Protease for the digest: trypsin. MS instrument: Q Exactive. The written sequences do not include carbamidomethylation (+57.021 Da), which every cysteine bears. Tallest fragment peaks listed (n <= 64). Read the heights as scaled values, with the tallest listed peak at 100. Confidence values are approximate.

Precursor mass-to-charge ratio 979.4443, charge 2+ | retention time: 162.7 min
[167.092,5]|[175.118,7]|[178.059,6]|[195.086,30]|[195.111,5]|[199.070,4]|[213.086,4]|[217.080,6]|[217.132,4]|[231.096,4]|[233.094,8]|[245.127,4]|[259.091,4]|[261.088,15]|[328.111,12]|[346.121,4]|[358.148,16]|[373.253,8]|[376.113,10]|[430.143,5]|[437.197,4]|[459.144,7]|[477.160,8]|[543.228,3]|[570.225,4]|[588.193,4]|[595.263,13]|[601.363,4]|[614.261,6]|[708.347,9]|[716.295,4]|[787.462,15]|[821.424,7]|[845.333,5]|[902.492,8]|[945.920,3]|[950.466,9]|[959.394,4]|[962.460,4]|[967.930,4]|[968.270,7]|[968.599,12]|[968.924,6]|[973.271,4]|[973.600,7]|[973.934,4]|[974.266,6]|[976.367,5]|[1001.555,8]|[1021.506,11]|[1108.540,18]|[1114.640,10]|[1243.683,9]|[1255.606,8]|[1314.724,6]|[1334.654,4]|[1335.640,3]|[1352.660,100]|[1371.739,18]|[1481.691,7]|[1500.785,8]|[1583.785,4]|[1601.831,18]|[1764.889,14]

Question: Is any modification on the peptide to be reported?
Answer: Negative.

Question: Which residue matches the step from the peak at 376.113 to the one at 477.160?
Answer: gap=101.047; residue=threonine (T); residue mass=101.048

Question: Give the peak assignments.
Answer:
ion	m/z
y1 +R	175.118
y3 +MM	437.197
y5 +SA	595.263
y6 +L	708.347
y7 +L	821.424
y8 +E	950.466
y9 +A	1021.506
y10 +S	1108.540
y11 +F	1255.606
y12 +P	1352.660
y13 +E	1481.691
b2 +ME	261.088
b3 +D	376.113
b4 +T	477.160
y12-H2O	1334.654
y12-NH3	1335.640
b4-H2O	459.144
b5-H2O	588.193
a2	233.094
internal-DT-H2O	199.070
internal-TE-H2O	213.086
internal-DT	217.080
internal-PF-CO	217.132
internal-TE	231.096
internal-PF	245.127
internal-EDT-H2O	328.111
internal-EDT	346.121

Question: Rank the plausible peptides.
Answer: MEDTEPFSAELLSAMMR 0.90
Likely co-fragmented peptide: GHYTEGAELVDSVLDVVR [z=2] - b2 195.086, b3 358.148, y3 373.253, y5 601.363, b7 716.295, y7 787.462, b8 845.333, y8 902.492, y9 1001.555, y10 1114.640, y11 1243.683, y13 1371.739, y14 1500.785, y15 1601.831, y16 1764.889